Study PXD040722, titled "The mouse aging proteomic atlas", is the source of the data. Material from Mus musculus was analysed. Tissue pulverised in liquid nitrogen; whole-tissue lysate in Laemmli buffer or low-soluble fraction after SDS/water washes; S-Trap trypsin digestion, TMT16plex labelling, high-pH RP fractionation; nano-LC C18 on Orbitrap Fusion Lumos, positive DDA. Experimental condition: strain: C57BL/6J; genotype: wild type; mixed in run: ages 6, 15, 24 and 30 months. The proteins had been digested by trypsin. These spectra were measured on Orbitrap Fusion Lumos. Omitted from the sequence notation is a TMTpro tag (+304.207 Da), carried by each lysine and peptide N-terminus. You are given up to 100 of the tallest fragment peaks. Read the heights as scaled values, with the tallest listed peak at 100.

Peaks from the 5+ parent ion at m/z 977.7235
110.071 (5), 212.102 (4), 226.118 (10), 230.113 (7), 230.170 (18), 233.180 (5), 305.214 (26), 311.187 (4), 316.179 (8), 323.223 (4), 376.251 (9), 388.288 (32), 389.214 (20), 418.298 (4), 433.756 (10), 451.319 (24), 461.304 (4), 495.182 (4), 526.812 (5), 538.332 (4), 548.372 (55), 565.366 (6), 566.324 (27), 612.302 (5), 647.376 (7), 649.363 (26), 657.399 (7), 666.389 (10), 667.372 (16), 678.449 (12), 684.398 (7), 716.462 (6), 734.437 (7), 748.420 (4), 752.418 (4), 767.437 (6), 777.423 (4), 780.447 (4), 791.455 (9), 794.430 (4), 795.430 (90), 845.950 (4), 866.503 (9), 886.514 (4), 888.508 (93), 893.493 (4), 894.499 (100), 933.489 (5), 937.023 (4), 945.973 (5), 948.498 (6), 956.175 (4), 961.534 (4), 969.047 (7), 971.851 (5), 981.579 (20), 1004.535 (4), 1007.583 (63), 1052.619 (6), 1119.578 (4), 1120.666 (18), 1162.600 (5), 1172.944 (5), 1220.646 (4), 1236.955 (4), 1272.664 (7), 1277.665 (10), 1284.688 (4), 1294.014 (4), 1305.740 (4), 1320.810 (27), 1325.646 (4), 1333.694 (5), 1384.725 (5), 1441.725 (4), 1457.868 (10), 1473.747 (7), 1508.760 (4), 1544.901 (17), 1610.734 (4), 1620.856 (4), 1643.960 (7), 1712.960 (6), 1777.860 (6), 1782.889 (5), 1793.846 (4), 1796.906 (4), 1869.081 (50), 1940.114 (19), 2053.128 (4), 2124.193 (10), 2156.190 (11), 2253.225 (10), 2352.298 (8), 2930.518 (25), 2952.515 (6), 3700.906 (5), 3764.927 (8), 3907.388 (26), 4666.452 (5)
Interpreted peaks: 451.319 y1+ +K, 548.372 y2+ +P, 734.437 y4+ +GE, 791.455 y5+ +G, 888.508 y6+ +P, 1320.810 y7+ +K, 1457.868 y8+ +H, 1544.901 y9+ +S, 1643.960 y10+ +V, 886.514 y11++ +Q, 1869.081 y12+ +P, 1940.114 y13+ +A, 647.376 y13+++, 2156.190 y15+ +TD, 3764.927 y27+, 376.251 b1+ +A, 566.324 b2+ +W[Trp->Kynurenin], 667.372 b3+ +T, 795.430 b4+ +Q, 894.499 b5+ +V, 1007.583 b6+ +L, 1120.666 b7+ +L, 1305.740 b9+ +GQ, 1620.856 b12+ +AED, 2124.193 b14+ +KA, 2253.225 b15+ +E, 2352.298 b16+ +V, 1508.760 b22++, 1782.889 b27++, 3700.906 y27-CH4SO+, 649.363 b3-H2O+, 777.423 b4-H2O+, 2952.515 b22-CH4SO+, 538.332 a2+, 767.437 a4+, 866.503 a5+, 212.102 internal PGG, 226.118 internal PQ, 230.113 internal TQ, 657.399 internal SHK, 748.420 internal AEDK, 981.579 internal PQVSHK, 110.071 immonium H, 305.214 intact tag
Best candidate: AW[Trp->Kynurenin]TQVLLGQAEDKAEVDM[Oxidation]DTDAPQVSHKPGGEPK
Est. probability: 0.90
Modifications: oxidation to kynurenine on W2 and oxidation on M18
Formula: C188[13C]28H347N47[15N]8O69S
Bonds covered: 25 of 33